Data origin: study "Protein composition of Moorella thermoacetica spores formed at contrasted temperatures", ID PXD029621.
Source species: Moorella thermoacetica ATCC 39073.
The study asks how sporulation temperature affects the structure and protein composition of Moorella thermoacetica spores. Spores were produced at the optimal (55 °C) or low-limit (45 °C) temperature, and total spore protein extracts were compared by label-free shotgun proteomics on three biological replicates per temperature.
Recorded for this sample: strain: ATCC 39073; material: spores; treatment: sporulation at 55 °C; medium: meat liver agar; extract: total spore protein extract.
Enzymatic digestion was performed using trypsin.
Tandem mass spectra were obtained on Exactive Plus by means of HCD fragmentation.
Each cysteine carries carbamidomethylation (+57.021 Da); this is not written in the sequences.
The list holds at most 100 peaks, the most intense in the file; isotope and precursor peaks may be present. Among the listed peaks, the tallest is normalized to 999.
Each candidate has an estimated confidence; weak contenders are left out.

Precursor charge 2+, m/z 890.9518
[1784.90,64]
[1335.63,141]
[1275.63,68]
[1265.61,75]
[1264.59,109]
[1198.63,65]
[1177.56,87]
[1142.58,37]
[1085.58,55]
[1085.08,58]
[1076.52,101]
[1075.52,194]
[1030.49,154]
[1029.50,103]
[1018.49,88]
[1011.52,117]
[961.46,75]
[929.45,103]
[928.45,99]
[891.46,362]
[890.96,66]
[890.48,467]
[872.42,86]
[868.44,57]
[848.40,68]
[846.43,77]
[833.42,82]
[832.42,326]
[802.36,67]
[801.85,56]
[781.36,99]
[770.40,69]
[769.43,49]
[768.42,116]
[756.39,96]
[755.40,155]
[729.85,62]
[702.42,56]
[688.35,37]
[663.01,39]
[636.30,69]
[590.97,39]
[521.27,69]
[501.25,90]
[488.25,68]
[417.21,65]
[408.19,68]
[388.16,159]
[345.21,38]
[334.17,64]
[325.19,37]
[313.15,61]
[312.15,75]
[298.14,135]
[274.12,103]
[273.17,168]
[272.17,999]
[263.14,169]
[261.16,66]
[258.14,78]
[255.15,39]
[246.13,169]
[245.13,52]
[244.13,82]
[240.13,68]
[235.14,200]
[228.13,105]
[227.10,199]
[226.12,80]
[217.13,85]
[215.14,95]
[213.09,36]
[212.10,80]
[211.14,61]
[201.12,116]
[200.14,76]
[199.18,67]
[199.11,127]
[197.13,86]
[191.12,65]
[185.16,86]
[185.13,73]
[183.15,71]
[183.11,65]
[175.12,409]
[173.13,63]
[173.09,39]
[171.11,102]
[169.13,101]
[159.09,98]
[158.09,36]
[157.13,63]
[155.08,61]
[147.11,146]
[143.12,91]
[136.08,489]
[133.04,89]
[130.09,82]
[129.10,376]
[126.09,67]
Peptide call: YVATASIGWPVDLM[+15.9949]NK
Match confidence: secure, 99%
Modifications: oxidation on M14 | Calculated monoisotopic mass: 1779.8866 Da | Explained intensity: 30% | Bond coverage: 11 of 15 | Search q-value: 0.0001
Labelled peaks: y1-H2O (129.10) | y1-NH3 (130.09) | Imm-Y (136.08) | y1 (147.11) | Imm-W (159.09) | a2 (235.14) | SIG-H2O internal (240.13) | y2-NH3 (244.13) | SIG internal (258.14) | y2 (261.16) | b2 (263.14) | PVD internal (312.15) | b3 (334.17) | y3 (408.19) | b4-H2O (417.21) | b5-H2O (488.25) | y4 (521.27) | y5 (636.30) | b7-H2O (688.35) | y7-CH4SO (768.42) | y7-CH4SO iso1 (769.43) | y7 (832.42) | y7 iso1 (833.42) | y9-CH4SO (1011.52) | y8 (1018.49) | y9 (1075.52) | y11 (1275.63)